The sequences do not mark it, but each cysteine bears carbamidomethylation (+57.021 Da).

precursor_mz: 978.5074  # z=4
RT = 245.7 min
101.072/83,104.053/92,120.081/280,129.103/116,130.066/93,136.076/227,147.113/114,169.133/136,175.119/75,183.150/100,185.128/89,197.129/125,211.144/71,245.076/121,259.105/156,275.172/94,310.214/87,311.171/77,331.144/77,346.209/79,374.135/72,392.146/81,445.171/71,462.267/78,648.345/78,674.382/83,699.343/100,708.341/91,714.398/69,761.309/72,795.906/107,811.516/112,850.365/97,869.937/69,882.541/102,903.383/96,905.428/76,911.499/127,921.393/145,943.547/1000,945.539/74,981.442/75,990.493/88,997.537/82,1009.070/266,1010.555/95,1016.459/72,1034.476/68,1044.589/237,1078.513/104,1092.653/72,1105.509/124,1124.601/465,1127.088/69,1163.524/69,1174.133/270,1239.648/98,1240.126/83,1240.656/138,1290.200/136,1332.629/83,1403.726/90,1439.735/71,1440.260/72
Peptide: EDFASGTAAALAGGITMVCAMPNTRPPIIDAPALALAQK (0.90)
Modifications: only the fixed ones | Theoretical neutral mass: 3909.9791 Da | Bond coverage: 18 of 38 | Observed mass: 3910.000 Da | Stretches of unproven order: E1-D2, A4-A9, G13-I15, P22-D30, P32-L36
Fragment matches: immonium Q at 101.07 | immonium M at 104.05 | immonium F at 120.08 | y1-H2O at 129.10 | y1 at 147.11 | int. PI-CO at 183.15 | int. AL at 185.13 | int. PI at 211.14 | b2 at 245.08 | y2 at 275.17 | int. VCA at 331.14 | y3 at 346.21 | b3-H2O at 374.14 | b3 at 392.15 | b4-H2O at 445.17 | b8-H2O at 761.31 | y8 at 811.52 | b9 at 850.37 | y9 at 882.54 | b10-H2O at 903.38 | b10 at 921.39 | y18 2+ at 943.55 | y29 3+ at 997.54 | y19 2+ at 1009.07 | b11-H2O at 1016.46 | b11 at 1034.48 | y20 2+ at 1044.59 | y11-H2O at 1092.65 | b12 at 1105.51 | y21 2+ at 1124.60 | y22 2+ at 1174.13 | y23 2+ at 1239.65 | y24 2+ at 1290.20 | b15 at 1332.63 | y27 2+ at 1403.73

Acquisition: This one is from Homo sapiens. Digestion protease: trypsin. The fragments were produced by HCD.